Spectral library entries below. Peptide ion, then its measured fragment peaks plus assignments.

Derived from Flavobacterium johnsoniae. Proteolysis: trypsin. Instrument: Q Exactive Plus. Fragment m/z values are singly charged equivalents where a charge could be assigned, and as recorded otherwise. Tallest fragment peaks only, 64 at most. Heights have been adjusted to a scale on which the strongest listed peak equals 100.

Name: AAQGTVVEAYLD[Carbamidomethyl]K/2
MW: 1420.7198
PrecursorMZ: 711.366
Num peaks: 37
101.071 100 imm. Q
110.071 18
115.087 29 a2
129.103 40 y1-H2O
130.065 17
136.076 48 imm. Y
143.083 13 b2
143.117 16
146.059 22
147.113 22 y1
159.091 27
173.128 13
174.055 26
183.111 14
194.906 14
198.087 14
199.181 44
269.127 30
318.178 15
319.162 38 y2
341.184 17
360.975 17
461.936 14
590.233 14
598.297 16
629.323 19
631.322 44 y11-H2O 2+
666.345 29 y5
678.978 15
735.544 18
795.377 45 y6
796.398 17
802.726 18
894.452 80 y7
1027.459 19
1133.573 20 y10-H2O
1151.582 71 y10
Match confidence: probable